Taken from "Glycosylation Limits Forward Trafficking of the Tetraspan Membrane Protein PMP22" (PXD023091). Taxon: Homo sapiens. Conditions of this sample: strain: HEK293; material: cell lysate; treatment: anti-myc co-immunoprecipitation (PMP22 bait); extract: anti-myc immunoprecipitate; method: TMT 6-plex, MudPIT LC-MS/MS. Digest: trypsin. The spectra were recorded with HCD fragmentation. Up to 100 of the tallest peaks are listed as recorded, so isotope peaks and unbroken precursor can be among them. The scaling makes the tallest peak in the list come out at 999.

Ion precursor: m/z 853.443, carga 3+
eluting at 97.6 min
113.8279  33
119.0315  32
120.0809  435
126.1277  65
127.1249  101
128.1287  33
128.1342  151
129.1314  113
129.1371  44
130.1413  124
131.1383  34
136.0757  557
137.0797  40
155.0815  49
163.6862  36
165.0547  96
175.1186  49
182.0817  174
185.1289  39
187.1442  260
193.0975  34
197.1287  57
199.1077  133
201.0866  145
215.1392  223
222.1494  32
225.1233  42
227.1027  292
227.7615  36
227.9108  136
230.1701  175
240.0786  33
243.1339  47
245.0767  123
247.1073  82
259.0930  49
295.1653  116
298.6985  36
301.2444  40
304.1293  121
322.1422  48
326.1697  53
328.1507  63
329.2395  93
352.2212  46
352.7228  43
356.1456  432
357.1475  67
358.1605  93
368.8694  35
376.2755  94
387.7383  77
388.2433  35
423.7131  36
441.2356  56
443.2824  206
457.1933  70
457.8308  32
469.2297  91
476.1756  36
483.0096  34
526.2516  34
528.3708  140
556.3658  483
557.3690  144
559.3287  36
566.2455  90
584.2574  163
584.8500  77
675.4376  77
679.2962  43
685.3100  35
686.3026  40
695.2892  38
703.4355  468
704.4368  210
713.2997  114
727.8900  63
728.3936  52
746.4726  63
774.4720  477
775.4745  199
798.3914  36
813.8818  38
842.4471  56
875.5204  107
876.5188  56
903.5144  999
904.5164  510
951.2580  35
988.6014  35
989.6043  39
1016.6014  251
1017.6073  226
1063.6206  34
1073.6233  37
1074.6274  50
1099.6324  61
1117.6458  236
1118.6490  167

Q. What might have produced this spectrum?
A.
- [+229.1629]-VNLFAELTPEEIDELGYTLY (prob. 0.99)

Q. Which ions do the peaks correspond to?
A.
120.0809  immonium F
126.1277  reporter ion
127.1249  reporter ion
128.1287  reporter ion
128.1342  reporter ion
129.1314  reporter ion
129.1371  reporter ion
130.1413  reporter ion
131.1383  reporter ion
136.0757  immonium Y
137.0797  immonium Y M+1
182.0817  y1
187.1442  int. LT-CO
197.1287  int. LT-H2O
199.1077  int. TP
201.0866  int. AE
215.1392  int. LT
225.1233  int. EL-H2O
227.1027  int. PE
230.1701  whole tag
243.1339  int. EL
245.0767  int. DE
259.0930  int. EE
295.1653  y2
301.2444  a1
304.1293  int. GYT-H2O
322.1422  int. GYT
328.1507  int. TPE
329.2395  b1
356.1456  int. PEE
357.1475  int. PEE M+1
358.1605  int. EID
441.2356  int. ELTP
443.2824  b2
457.1933  int. TPEE
469.2297  int. PEEI
528.3708  a3
556.3658  b3
557.3690  b3 M+1
584.2574  int. PEEID
675.4376  a4
703.4355  b4
704.4368  b4 M+1
713.2997  int. PEEIDE
746.4726  a5
774.4720  b5
775.4745  b5 M+1
875.5204  a6
876.5188  a6 M+1
903.5144  b6
904.5164  b6 M+1
988.6014  a7
989.6043  a7 M+1
1016.6014  b7
1017.6073  b7 M+1
1099.6324  b8-H2O
1117.6458  b8
1118.6490  b8 M+1

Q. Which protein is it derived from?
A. Mitochondrial dynamics protein MIEF1 (MIEF1, Q9NQG6), residues 432 to 451.

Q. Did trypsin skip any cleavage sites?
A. Zero missed sites.

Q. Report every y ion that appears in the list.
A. y1 and y2.

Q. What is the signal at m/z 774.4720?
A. m/z 774.4720 corresponds to b5, i.e. the first 5 residues (VNLFA), charge 1+.